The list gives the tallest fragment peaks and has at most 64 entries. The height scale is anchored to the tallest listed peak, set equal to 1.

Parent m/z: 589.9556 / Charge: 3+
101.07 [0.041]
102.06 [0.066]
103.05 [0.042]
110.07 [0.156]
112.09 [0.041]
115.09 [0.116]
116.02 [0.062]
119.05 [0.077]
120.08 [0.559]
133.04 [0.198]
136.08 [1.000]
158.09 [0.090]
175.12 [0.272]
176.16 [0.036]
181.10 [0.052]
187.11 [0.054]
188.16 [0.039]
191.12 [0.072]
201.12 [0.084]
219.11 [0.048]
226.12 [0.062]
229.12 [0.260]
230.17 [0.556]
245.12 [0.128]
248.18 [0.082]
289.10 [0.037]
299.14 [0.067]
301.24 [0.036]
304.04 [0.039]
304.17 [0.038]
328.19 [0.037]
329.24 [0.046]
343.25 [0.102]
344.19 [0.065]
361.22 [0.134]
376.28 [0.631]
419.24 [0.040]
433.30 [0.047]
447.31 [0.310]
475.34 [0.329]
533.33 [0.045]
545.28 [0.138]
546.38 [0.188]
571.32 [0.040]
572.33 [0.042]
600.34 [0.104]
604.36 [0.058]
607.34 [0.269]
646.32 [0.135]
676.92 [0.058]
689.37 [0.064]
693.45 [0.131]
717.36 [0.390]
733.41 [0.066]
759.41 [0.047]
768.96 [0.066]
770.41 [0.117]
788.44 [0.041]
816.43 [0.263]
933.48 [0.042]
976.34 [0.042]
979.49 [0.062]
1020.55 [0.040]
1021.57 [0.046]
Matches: {"QDAC[Carbamidomethyl]QGDSGGVFAVK[TMT6plex]": 0.80}
Peak assignments: 376.28 y1 | 120.08 F immonium | 230.17 whole tag | 475.34 y2 | 133.04 C(cam) immonium | 546.38 y3 | 693.45 y4 | 976.34 b10 | 101.07 a1

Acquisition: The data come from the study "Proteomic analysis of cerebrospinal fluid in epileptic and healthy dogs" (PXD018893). Organism(s): Canis lupus familiaris. Sample conditions: material: cerebrospinal fluid. For digestion, trypsin was used. Mass spectrometer: Q Exactive Plus.